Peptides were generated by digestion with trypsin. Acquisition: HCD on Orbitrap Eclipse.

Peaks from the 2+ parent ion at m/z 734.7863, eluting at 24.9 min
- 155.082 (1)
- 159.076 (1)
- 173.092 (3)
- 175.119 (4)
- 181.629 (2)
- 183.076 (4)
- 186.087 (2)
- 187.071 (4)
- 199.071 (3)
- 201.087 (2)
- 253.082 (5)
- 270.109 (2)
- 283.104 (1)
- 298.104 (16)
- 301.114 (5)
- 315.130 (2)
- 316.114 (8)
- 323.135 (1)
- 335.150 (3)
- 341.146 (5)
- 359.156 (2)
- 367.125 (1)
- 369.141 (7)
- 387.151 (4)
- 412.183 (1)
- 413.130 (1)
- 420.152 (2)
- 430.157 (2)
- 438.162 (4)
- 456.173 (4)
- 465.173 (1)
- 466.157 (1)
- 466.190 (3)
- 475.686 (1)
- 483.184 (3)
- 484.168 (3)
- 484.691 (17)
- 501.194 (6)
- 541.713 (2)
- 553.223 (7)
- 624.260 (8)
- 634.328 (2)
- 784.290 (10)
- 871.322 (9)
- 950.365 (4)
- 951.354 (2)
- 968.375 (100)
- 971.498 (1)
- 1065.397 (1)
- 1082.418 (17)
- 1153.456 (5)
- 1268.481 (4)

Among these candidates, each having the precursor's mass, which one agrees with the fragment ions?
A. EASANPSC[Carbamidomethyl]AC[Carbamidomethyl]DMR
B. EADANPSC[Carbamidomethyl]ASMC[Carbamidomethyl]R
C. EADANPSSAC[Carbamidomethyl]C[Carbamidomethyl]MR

B
Matching the b and y ions to the spectrum gives 4 for A, 17 for B and 14 for C.

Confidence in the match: 99%
Ions assigned: {"159.08": "int AS", "173.09": "a2", "175.12": "y1", "183.08": "b2-18", "186.09": "int AN", "187.07": "int AD", "201.09": "b2", "298.10": "b3-18", "301.11": "int DAN", "316.11": "b3", "335.15": "y2", "359.16": "a4", "369.14": "b4-18", "387.15": "b4", "466.19": "y3", "475.69": "y8-18^2", "483.18": "b5-18", "484.17": "b5-17", "484.69": "y8^2", "501.19": "b5", "541.71": "y9^2", "553.22": "y4", "624.26": "y5", "784.29": "y6", "871.32": "y7", "950.37": "y8-18", "951.35": "y8-17", "968.38": "y8", "1065.40": "y9-17", "1082.42": "y9", "1153.46": "y10", "1268.48": "y11"}